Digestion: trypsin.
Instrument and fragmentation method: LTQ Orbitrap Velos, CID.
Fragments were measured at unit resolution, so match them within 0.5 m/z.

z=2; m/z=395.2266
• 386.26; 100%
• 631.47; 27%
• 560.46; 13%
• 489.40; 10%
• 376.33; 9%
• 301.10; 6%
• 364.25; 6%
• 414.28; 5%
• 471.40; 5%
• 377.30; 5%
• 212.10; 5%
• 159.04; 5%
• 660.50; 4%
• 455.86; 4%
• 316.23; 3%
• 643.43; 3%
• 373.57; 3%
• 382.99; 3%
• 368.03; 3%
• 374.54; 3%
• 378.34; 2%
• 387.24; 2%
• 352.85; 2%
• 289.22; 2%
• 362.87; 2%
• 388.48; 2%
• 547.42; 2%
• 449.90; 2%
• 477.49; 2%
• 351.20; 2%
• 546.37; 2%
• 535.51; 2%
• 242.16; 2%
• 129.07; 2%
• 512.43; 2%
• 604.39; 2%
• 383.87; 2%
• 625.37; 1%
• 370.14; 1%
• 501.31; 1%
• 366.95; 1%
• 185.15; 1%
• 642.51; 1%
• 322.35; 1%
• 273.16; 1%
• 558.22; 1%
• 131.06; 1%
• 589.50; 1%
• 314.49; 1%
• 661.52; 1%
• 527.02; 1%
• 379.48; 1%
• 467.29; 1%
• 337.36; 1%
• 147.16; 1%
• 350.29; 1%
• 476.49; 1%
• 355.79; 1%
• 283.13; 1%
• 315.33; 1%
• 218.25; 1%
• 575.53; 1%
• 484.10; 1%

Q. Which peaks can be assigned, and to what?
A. y3 +AAK = 289.22 | y4 +S = 376.33 | y5 +L = 489.40 | y6 +A = 560.46 | y7 +A = 631.47 | y7^2 = 316.23 | b2 +GT = 159.04 | b4 +AA = 301.10 | b5 +L = 414.28 | b8 +SAA = 643.43 | y5-H2O = 471.40 | b3-H2O = 212.10 | p-H2O^2 = 386.26

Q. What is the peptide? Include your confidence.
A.
* GTAALSAAK: very high, 99%

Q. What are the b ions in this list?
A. b2, b4, b5 and b8.

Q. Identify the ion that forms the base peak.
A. The ion p-H2O^2 gives the peak at m/z 386.26; it corresponds to the whole peptide after loss of water.

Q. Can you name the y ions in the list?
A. y3, y4, y5, y6 and y7.

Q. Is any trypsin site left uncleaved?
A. Zero missed sites.